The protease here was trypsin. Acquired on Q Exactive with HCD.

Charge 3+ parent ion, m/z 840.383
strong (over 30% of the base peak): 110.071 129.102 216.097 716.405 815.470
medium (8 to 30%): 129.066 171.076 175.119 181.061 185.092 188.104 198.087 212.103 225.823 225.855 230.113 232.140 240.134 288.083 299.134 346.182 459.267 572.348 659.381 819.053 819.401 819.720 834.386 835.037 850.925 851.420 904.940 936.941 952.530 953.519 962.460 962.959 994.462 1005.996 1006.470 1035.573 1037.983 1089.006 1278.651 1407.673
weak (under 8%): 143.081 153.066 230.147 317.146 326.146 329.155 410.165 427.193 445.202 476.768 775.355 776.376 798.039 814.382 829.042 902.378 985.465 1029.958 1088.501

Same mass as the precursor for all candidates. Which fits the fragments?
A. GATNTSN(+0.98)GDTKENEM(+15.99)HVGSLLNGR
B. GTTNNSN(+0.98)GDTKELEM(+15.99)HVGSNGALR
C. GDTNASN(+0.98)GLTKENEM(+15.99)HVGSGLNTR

A
Series b and y, matched ions: 19 for A, 1 for B and 1 for C.

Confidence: almost certain
Explained peaks: {"175.119": "y1", "232.140": "y2", "346.182": "y3", "459.267": "y4", "572.348": "y5", "659.381": "y6", "716.405": "y7", "815.470": "y8", "952.530": "y9", "476.768": "y9^2", "850.925": "y15^2", "936.941": "y17^2", "994.462": "y18^2", "1037.983": "y19^2", "1088.501": "y20^2", "129.066": "b2", "230.113": "b3", "445.202": "b5", "902.378": "b17^2", "329.155": "y3-17", "1035.573": "y10-64", "1278.651": "y12-64", "904.940": "y17-64^2", "962.460": "y18-64^2", "985.465": "y18-18^2", "212.103": "b3-18", "326.146": "b4-18", "427.193": "b5-18", "819.053": "precursor-64^3", "834.386": "precursor-18^3", "188.104": "internal TN-28", "198.087": "internal TN-18", "216.097": "internal TN", "230.147": "internal TK", "288.083": "internal N(+0.98)GD", "299.134": "internal TNT-18", "317.146": "internal TNT", "110.071": "immonium H", "851.420": "y15^2 13C", "962.959": "y18-64^2 13C", "1089.006": "y20^2 13C"}